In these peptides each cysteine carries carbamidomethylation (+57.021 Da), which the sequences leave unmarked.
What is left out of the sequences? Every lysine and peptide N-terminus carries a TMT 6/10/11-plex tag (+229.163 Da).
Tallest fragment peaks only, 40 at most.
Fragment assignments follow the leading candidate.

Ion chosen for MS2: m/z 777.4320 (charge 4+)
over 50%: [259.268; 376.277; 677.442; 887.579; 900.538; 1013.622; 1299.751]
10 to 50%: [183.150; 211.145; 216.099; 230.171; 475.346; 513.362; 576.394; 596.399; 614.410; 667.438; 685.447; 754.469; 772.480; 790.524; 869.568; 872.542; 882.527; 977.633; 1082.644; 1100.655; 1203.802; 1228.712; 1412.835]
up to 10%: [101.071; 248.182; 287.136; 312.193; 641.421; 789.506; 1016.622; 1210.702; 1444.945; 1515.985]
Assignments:
y1: 376.277
y2: 475.346
y3: 576.394
y4: 677.442
y5: 790.524
y6: 887.579
y7: 1016.622
b3: 513.362
b4: 614.410
b5: 685.447
b6: 772.480
b7: 900.538
b8: 1013.622
b9: 1100.655
b10: 1228.712
b11: 1299.751
b12: 1412.835
y6-H2O: 869.568
b4-H2O: 596.399
b5-H2O: 667.438
b6-H2O: 754.469
b7-H2O: 882.527
b9-H2O: 1082.644
b10-H2O: 1210.702
a7: 872.542
int(PL-CO): 183.150
int(PL): 211.145
int(SQ): 216.099
int(ASQ): 287.136
int(PLT): 312.193
Imm-Q: 101.071
whole tag: 230.171
Sequence: LGLTASQISQALM(+15.99)SQTSQEPLTTVK
Chance of being right: 99%
Competing matches: none found
PTMs: oxidation on M13
Molecular formula: C128[13C]8H234N32[15N]2O45S
Monoisotopic mass: 3105.6997 Da
Precursor error: -0.3 ppm
Explained intensity: 90%
Protein's organism: Bacillus subtilis
Neutral mass: 3105.699 Da

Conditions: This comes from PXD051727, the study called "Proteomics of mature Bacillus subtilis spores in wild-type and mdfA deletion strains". Sample: Bacillus subtilis PY79. The sample: strain: PY79; material: mature spores; extract: high pH reversed-phase peptide fraction; fraction: 7. Proteins were cut into peptides with trypsin. The mass spectrometer used for acquisition was Orbitrap Fusion.